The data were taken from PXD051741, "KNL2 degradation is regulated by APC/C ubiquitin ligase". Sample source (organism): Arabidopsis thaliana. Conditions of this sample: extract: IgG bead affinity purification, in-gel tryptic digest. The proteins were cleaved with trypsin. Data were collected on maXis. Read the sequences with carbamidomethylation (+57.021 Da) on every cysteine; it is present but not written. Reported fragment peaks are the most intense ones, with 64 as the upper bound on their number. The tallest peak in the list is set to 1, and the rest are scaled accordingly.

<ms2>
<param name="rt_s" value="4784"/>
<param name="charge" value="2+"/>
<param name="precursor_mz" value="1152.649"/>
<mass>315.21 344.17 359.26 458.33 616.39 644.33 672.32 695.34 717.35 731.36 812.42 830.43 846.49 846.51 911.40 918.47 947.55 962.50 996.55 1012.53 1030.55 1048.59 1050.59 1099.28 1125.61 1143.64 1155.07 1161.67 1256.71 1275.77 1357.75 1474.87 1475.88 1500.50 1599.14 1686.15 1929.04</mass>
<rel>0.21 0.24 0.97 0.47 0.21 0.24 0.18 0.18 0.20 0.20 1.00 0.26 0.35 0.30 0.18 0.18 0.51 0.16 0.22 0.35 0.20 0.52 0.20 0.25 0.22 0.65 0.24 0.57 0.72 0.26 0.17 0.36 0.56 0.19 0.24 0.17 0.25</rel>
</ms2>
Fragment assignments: 359.26 y3 +LVK | 458.33 y4 +V | 616.39 y6 +AS | 846.49 y8 +TE | 947.55 y9 +T | 1048.59 y10 +T | 1161.67 y11 +L | 1474.87 y14 +SLL | 644.33 b7 | 731.36 b8 +S | 830.43 b9 +V | 1030.55 b11 +SL | 1143.64 b12 +L | 1256.71 b13 +L | 1357.75 b14 +T | 812.42 b9-H2O | 1012.53 b11-H2O | 1125.61 b12-H2O | 1475.88 y14 13C
Possible identities:
* TALTDAASVSLLLTTTEASVLVK 99%
Modified residues: none; Molecular formula: C101H178N24O36; Monoisotopic mass: 2303.2836 Da; Intensity explained: 69%; Cleavages seen: 11 of 22; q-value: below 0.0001